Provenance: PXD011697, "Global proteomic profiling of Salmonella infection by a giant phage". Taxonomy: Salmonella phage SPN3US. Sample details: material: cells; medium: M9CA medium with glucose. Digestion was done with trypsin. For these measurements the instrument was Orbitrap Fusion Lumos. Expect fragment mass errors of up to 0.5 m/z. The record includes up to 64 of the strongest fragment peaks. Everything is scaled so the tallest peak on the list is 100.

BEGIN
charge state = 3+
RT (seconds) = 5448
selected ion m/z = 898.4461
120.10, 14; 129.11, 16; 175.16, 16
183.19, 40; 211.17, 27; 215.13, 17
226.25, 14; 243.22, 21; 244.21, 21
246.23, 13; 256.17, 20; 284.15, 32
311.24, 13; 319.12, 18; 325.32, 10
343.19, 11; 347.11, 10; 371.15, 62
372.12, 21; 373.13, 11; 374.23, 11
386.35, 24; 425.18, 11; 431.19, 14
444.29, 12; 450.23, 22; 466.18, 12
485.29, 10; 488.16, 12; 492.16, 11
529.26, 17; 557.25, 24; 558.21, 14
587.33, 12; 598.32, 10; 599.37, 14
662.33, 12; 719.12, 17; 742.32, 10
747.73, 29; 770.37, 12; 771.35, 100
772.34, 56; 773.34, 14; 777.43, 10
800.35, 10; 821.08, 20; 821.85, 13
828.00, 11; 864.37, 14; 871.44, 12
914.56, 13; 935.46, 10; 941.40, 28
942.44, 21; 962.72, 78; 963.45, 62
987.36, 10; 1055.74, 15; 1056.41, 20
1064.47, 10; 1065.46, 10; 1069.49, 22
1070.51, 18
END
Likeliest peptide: GGVPIC(cam)WPWFGPAAQQGLPSHGFAR
Confidence in the match: 0.99
Runners-up: nothing close
PTMs: carbamidomethylation on C6; Formula: C126H177N35O30S; Monoisotopic mass: 2692.3121 Da; Mass error: +1.6 ppm; Cleavages seen: 14 of 24; Measured neutral mass: 2692.316 Da; Residues whose order the peaks leave open: G1-P4, I5-C6, P8-W9, P12-A14, G17-L18, P19-S20, G22-F23
Fragment ions: y7 771.35, y18^2 962.72, y7 13C 772.34, y15^2 747.73, y9 941.40, y4 450.23, y10 1069.49, y9 13C 942.44, y16^2 821.08, y10 13C 1070.51, y14^2 719.12, y1 175.16, y19^2 1055.74, imm(F) 120.10, y11^2 599.37, b4 311.24, y2 246.23, y5 587.33, b7 770.37